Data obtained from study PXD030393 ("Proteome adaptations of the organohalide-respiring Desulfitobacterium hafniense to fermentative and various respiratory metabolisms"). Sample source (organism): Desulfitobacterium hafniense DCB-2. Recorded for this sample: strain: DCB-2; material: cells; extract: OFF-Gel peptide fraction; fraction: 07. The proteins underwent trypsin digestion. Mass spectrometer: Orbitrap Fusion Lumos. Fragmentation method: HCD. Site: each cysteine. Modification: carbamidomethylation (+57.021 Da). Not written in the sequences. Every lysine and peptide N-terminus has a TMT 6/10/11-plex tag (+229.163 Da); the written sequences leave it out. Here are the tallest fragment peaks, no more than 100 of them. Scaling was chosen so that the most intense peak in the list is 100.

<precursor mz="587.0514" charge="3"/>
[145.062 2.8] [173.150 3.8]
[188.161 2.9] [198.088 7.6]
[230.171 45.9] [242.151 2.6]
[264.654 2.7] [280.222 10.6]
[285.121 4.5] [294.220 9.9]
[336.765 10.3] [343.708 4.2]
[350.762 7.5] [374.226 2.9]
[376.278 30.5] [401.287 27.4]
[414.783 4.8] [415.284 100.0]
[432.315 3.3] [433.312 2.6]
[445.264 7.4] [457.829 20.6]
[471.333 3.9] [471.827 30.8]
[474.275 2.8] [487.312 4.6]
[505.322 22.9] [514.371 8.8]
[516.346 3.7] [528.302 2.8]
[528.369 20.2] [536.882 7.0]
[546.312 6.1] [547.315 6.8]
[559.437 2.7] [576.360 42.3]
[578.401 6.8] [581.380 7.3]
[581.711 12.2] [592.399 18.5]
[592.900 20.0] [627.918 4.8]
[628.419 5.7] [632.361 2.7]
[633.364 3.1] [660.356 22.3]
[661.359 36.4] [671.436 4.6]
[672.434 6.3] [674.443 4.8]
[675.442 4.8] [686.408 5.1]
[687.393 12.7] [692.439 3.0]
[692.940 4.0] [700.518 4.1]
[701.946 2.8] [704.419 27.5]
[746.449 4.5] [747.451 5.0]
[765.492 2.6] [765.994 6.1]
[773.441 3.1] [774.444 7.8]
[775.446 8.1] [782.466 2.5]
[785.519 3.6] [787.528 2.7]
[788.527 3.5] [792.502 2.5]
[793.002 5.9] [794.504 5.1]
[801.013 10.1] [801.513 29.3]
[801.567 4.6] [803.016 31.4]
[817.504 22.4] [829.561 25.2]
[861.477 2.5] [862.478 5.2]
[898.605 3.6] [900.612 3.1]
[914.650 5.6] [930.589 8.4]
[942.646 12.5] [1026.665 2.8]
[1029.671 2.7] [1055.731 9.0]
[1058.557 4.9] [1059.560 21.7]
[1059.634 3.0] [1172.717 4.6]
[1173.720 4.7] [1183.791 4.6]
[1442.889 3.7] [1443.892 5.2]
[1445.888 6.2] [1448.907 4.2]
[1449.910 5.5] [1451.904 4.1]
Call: KLEILQAEK
Match probability: 0.99
Monoisotopic mass: 1758.1224 Da
Mass error: +5.7 ppm
Share of listed intensity explained: 55%
Neutral mass: 1758.132 Da
Ions assigned: b3++ at 415.284; tag ion at 230.171; y3 at 576.360; b4++ at 471.827; y1 at 376.278; y4 at 704.419; b3 at 829.561; y2 at 505.322; y5 at 817.504; b5++ at 528.369; b6++ M+1 at 592.900; b6++ at 592.399; y4-NH3 at 687.393; b4 at 942.646; precursor-NH3+++ M+1 at 581.711; b1++ at 294.220; b5 at 1055.731; y6 at 930.589; b2++ at 350.762; precursor-NH3+++ at 581.380; b7++ M+1 at 628.419; a4 at 914.650; y4-H2O at 686.408; b7++ at 627.918; y8 M+1 at 1173.720; a3 at 801.567; b6 at 1183.791; y2-H2O at 487.312; y8 at 1172.717; y4-H2O++ at 343.708; b2 at 700.518; b8++ M+1 at 692.940; b8++ at 692.439; y7 at 1059.634; a1 at 559.437; int LQ at 242.151